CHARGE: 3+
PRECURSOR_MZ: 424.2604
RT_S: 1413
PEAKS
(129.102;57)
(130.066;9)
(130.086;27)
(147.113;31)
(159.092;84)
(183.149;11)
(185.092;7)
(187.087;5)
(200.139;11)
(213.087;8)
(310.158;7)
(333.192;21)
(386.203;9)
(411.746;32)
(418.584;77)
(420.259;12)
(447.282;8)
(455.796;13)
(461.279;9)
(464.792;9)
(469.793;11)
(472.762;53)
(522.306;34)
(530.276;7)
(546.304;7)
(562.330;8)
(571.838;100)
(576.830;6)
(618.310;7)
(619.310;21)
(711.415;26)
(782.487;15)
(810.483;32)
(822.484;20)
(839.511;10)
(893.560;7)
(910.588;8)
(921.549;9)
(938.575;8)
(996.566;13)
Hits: {"KVDRLLNVWK": "firm"}
Mods: none | Taxon: Akkermansia muciniphila | Measured neutral mass: 1269.759 Da | Residues whose order the peaks leave open: R4-L6
Matched peaks:
129.102 y1-H2O
130.086 y1-NH3
147.113 y1
159.092 imm W
333.192 y2
411.746 b7-NH3++
418.584 prec-NH3+++
420.259 b7++
461.279 b8-NH3++
464.792 y7++
469.793 b8++
522.306 y8++
546.304 y4
571.838 y9++
822.484 b7-NH3
839.511 b7
910.588 a8
921.549 b8-NH3
938.575 b8

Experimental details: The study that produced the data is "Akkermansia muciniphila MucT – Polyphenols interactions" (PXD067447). The specimen is from Akkermansia muciniphila ATCC BAA-835. Sample conditions: strain: MucT (ATCC BAA-835); material: cells; medium: basal medium; treatment: vehicle control; time: 21 h. Proteolysis was carried out with trypsin. Spectra were recorded on Orbitrap Exploris 480 using HCD fragmentation.